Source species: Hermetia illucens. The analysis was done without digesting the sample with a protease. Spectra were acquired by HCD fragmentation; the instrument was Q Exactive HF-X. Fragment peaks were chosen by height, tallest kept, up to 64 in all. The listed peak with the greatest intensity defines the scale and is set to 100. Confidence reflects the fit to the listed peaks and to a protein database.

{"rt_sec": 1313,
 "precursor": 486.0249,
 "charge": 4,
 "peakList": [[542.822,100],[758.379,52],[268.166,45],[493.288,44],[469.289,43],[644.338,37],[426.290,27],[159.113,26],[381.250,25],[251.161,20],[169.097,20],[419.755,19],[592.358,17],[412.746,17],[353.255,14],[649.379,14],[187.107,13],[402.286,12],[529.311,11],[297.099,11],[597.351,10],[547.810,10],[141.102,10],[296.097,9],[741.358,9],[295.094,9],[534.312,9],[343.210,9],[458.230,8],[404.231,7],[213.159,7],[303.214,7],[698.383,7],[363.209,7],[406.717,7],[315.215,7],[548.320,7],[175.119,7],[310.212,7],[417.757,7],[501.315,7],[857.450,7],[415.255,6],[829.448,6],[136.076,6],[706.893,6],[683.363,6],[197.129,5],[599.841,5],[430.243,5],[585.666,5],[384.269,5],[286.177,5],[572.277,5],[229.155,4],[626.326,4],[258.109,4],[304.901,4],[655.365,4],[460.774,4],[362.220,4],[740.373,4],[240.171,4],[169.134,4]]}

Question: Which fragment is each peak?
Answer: [(402.286, "y3"), (412.746, "y6++"), (469.289, "y7++"), (542.822, "y8++"), (362.220, "y8+++"), (592.358, "y9++"), (649.379, "y10++"), (706.893, "y11++"), (585.666, "y14+++"), (187.107, "b2"), (343.210, "b3"), (430.243, "b4"), (529.311, "b5"), (644.338, "b6"), (758.379, "b7"), (857.450, "b8"), (404.231, "y6-NH3++"), (460.774, "y7-NH3++"), (534.312, "y8-NH3++"), (698.383, "y11-NH3++"), (169.097, "b2-H2O"), (626.326, "b6-H2O"), (740.373, "b7-H2O"), (741.358, "b7-NH3"), (159.113, "a2"), (315.215, "a3"), (501.315, "a5")]

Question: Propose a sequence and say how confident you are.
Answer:
- SVRSVDNVFLHREKRV - 99%